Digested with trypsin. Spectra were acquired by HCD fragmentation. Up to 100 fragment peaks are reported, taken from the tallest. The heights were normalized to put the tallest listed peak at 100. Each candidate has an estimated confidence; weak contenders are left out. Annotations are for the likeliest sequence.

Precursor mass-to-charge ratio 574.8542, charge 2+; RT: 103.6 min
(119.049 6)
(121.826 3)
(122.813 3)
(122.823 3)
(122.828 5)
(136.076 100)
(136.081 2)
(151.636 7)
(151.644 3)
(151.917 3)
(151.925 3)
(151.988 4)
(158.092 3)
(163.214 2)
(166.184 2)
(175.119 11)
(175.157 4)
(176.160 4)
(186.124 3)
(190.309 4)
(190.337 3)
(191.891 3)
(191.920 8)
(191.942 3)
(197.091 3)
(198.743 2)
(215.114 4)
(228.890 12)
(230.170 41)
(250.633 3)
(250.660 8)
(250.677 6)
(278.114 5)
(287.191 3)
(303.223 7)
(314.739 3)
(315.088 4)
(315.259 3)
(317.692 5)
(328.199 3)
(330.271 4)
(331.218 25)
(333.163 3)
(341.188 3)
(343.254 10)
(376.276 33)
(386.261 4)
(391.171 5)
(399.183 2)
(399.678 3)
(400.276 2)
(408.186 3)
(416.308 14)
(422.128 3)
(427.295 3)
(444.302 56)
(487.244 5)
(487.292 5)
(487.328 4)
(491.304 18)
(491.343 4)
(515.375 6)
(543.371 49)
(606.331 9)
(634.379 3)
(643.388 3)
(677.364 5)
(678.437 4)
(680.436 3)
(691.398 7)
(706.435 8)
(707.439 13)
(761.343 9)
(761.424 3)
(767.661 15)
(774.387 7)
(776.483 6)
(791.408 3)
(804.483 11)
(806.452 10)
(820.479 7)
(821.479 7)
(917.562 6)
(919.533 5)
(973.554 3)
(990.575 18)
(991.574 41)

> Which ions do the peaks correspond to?
175.119 is y(1) | 643.388 is y(6) | 806.452 is y(7) | 343.254 is b(1) | 634.379 is b(3) | 691.398 is b(4) | 804.483 is b(5) | 917.562 is b(6) | 158.092 is y(1)-NH3 | 215.114 is y(2)-NH3 | 328.199 is y(3)-NH3 | 315.259 is a(1) | 776.483 is a(5) | 136.076 is Imm-Y | 230.170 is intact tag

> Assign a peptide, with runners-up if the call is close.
{"[+229.1629]-LYQGLLGR": 0.99}

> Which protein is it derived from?
Tetratricopeptide repeat protein (CYJ91_02330, A0AAP8J2M8), residues 54 to 61 (not unique: other genes encoding it, 2).

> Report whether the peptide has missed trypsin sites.
Count: 0.